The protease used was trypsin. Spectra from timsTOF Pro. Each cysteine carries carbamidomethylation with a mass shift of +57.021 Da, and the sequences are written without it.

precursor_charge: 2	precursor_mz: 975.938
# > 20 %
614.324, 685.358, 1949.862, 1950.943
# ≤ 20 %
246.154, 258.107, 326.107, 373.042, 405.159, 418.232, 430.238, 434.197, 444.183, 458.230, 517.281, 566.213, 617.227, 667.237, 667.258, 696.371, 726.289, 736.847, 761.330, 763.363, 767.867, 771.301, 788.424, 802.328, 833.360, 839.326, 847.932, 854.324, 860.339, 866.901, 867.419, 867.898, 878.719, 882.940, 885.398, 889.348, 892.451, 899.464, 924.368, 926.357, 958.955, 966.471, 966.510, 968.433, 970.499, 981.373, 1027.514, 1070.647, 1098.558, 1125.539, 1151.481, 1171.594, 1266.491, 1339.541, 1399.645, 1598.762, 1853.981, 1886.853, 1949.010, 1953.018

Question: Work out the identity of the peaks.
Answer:
- y2+ +AR, 246.154
- y4+ +PS, 430.238
- y5+ +S, 517.281
- y6+ +P, 614.324
- y7+ +A, 685.358
- y9+ +VD, 899.464
- y10+ +A, 970.499
- y11+ +G, 1027.514
- y12+ +A, 1098.558
- y15+ +DDA, 1399.645
- y17++ +WF, 866.901
- b3+ +AM(+15.99)W, 405.159
- b5+ +FD, 667.258
- b8+ +DAA, 924.368
- b9+ +G, 981.373
- b11+ +AV, 1151.481
- b12+ +D, 1266.491
- int DAA, 258.107

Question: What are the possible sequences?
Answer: AM(+15.99)WFDDAAGAVDAPSPSAR
Match confidence: secure, 99%

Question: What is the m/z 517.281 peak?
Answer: m/z: 517.281 | Ion: y5+ | Description: the last 5 residues (SPSAR), charge 1+

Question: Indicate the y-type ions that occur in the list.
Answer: y2, y4, y5, y6, y7, y9, y10, y11, y12, y15 and y17.

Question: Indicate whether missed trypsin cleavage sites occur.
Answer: No, none.